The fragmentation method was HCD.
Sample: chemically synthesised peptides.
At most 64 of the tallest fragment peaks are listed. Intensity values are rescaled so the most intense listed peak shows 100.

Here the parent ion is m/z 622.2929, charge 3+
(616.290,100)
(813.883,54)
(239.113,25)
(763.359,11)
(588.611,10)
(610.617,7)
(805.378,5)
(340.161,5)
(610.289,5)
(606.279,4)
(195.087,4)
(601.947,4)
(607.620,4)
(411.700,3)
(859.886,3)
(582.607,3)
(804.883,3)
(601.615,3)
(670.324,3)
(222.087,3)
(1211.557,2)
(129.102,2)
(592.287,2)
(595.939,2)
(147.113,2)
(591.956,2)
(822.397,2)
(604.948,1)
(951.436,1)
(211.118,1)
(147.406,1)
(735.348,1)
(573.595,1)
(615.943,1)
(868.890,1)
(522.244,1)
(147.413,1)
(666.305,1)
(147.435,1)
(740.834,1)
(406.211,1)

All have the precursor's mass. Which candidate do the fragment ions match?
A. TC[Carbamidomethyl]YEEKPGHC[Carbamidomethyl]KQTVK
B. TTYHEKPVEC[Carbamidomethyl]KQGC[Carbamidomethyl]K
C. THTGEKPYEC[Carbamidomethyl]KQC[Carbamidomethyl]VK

Answer C: THTGEKPYEC[Carbamidomethyl]KQC[Carbamidomethyl]VK. The b and y ions that match come to 2 for A, 2 for B and 15 for C.

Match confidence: confident, 99%
Assigned peaks:
616.29 precursor-H2O³⁺
813.88 y_13²⁺
239.11 b_2
763.36 y_12²⁺
588.61 y_14³⁺
805.38 y_13-H2O²⁺ isotope
340.16 b_3
606.28 y_9²⁺
411.70 y_6²⁺
859.89 b_14²⁺
804.88 y_13-H2O²⁺
670.32 y_10²⁺
1211.56 y_9
129.10 y_1-H2O
147.11 y_1
822.40 y_6
951.44 y_7
211.12 a_2
522.24 b_9²⁺
666.31 b_11²⁺
406.21 y_3